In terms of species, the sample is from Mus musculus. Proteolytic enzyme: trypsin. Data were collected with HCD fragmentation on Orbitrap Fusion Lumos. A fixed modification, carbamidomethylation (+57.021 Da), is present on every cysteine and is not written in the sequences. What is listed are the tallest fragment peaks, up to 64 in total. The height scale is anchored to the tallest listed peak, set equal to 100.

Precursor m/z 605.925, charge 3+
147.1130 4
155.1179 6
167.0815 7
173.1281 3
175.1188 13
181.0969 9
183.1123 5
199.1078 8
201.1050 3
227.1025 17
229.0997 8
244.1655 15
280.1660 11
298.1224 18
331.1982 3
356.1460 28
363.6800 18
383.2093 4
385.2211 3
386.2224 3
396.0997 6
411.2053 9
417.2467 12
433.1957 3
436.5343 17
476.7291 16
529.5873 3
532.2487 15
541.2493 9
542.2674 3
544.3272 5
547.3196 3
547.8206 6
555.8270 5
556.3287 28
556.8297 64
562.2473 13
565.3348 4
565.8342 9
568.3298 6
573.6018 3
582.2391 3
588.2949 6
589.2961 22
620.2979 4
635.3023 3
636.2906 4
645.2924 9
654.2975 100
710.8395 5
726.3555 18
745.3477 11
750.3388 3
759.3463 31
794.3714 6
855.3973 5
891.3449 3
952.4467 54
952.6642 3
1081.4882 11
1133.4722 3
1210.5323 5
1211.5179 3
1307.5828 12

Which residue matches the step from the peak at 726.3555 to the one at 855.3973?
The interval measures 129.0418 and matches glutamate (E), residue mass 129.0426.

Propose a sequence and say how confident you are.
MPS[Phospho]IPEEPEHGDLER (99%)

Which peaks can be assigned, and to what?
654.30 -> y11++ | 952.45 -> y8 | 356.15 -> PEE internal | 589.30 -> y5 | 298.12 -> b3-H3PO4 | 726.36 -> y6 | 363.68 -> y6++ | 227.10 -> PE internal | 476.73 -> y8++ | 532.25 -> y9-H2O++ | 175.12 -> y1 | 562.25 -> y14+++ | 1307.58 -> y11 | 417.25 -> y3 | 745.35 -> y13-H3PO4++ | 1081.49 -> y9 | 645.29 -> y11-H2O++ | 411.21 -> b4-H3PO4 | 541.25 -> y9++ | 199.11 -> PE-CO internal | 229.10 -> b2 | 396.10 -> b3 | 1210.53 -> y10 | 710.84 -> y12++ | 855.40 -> y7 | 201.11 -> a2 | 582.24 -> PEEPE internal